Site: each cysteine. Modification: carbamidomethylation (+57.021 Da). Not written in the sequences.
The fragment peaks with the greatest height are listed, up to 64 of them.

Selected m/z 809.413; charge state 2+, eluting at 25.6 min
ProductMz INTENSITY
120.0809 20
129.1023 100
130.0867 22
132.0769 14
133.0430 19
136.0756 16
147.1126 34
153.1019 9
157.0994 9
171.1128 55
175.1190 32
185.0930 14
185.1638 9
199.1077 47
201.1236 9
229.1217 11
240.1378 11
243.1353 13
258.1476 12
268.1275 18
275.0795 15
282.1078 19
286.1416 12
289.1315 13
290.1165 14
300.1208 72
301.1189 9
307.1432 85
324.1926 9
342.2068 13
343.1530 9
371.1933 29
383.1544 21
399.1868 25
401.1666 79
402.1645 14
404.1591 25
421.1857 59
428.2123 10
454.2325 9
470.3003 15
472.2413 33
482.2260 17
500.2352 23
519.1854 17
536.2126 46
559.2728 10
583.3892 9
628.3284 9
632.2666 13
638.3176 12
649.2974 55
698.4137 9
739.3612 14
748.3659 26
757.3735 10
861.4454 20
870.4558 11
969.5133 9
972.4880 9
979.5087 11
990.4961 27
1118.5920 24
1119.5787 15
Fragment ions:
m/z 129.1023: y1-H2O
m/z 307.1432: y2
m/z 401.1666: b4
m/z 300.1208: internal-PSD
m/z 421.1857: y3
m/z 649.2974: y5
m/z 171.1128: a2
m/z 199.1077: b2
m/z 536.2126: y4
m/z 147.1126: y1
m/z 472.2413: a5
m/z 990.4961: y8
m/z 748.3659: y6
m/z 399.1868: internal-PSDV
m/z 404.1591: y3-NH3
m/z 1118.5920: y9
m/z 500.2352: b5
m/z 130.0867: y1-NH3
m/z 383.1544: b4-H2O
m/z 861.4454: y7
m/z 133.0430: immonium C(cam)
m/z 282.1078: internal-PSD-H2O
m/z 268.1275: b3-H2O
m/z 482.2260: b5-H2O
m/z 519.1854: y4-NH3
m/z 470.3003: internal-VKEL
m/z 275.0795: internal-NC
m/z 739.3612: b7-H2O
m/z 185.0930: internal-PS
m/z 290.1165: y2-NH3
m/z 243.1353: internal-EL
m/z 632.2666: y5-NH3
m/z 289.1315: y2-H2O
m/z 286.1416: b3
m/z 258.1476: a3
m/z 870.4558: b8
m/z 757.3735: b7
m/z 972.4880: y8-H2O
m/z 628.3284: b6
Candidates, best first:
* TPSDVKELVLDNCK, 0.99
Molecular formula: C68H116N18O25S
Calculated monoisotopic mass: 1616.8080 Da
Explained intensity: 78%
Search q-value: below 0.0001
Protein: Acidic leucine-rich nuclear phosphoprotein 32 family member A (Anp32a, O35381)
Protein positions: 15-28
Observed mass: 1616.811 Da

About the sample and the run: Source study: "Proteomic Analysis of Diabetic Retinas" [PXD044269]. The sample comes from Mus musculus. Recorded for this sample: strain: C57BL/6J; material: retina; extract: global proteome (no glycan enrichment). Digestion enzyme: trypsin. Run on LTQ Orbitrap Velos, fragmented with HCD.